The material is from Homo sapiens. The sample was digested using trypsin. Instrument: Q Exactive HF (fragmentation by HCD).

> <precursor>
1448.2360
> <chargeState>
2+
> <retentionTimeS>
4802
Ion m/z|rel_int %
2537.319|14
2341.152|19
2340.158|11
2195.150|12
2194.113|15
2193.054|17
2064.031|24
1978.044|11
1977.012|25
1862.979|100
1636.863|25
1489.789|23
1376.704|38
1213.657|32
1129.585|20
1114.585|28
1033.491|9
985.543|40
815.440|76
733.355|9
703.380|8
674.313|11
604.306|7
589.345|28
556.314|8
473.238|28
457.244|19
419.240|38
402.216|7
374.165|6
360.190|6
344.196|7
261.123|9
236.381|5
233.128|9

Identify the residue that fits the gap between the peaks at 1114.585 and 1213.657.
The separation is 99.072, consistent with valine (V) at residue mass 99.068.

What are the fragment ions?
419.240 y3, 589.345 y5, 815.440 y7, 985.543 y9, 1114.585 y10, 1213.657 y11, 1376.704 y12, 1489.789 y13, 1636.863 y14, 1862.979 y16, 1977.012 y17, 2064.031 y18, 2193.054 y19, 2340.158 y20, 360.190 b3, 457.244 b4, 556.314 b5, 703.380 b6, 1033.491 b9, 402.216 y3-NH3, 233.128 int(PY-CO), 261.123 int(PY), 344.196 int(PVF), 473.238 int(PVFE), 674.313 int(PVFESN), 733.355 int(PYPVFE), 2341.152 y20 M+1

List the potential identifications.
VPYPVFESNPEFLYVEGLPEGIPFR (prob. 0.99)